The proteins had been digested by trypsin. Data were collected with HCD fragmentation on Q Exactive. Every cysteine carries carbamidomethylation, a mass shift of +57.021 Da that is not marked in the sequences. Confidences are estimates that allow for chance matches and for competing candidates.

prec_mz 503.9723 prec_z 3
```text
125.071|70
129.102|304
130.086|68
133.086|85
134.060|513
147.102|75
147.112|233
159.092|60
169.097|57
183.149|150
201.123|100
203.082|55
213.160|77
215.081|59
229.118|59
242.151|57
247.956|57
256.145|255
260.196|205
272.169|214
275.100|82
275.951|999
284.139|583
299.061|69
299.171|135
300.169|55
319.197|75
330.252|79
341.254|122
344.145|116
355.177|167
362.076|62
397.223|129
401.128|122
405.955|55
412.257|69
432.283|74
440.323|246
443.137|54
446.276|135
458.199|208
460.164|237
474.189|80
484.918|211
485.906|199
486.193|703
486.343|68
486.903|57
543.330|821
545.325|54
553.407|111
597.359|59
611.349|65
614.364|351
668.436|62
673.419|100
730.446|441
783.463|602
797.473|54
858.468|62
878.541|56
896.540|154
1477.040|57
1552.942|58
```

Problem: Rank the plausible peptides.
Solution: KLVVLDDLAPWIK
Reliability: 0.99

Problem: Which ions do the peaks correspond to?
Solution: 543.330 (y4+) | 783.463 (b7+) | 614.364 (y5+) | 129.102 (y1-H2O+) | 440.323 (b4+) | 147.112 (y1+) | 272.169 (y4++) | 260.196 (y2+) | 355.177 (internal APW) | 896.540 (b8+) | 299.171 (y5-NH3++) | 446.276 (y3+) | 397.223 (internal PWI) | 341.254 (b3+) | 344.145 (internal LDD) | 553.407 (b5+) | 130.086 (y1-NH3+) | 668.436 (b6+) | 159.092 (Imm-W) | 878.541 (b8-H2O+)

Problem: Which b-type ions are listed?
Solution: b3, b4, b5, b6, b7 and b8.

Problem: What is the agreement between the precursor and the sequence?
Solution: Referenced to the computed m/z of 503.9728, the error is -1.0 ppm.

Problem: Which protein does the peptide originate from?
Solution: Alkaline-phosphatase-like family protein (At4g29680, Q9SU83, Arabidopsis thaliana), residues 328 to 340 (not unique: other genes encoding it, 2).

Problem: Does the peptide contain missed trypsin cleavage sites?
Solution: Cleavage was missed after K1, for a total of 1.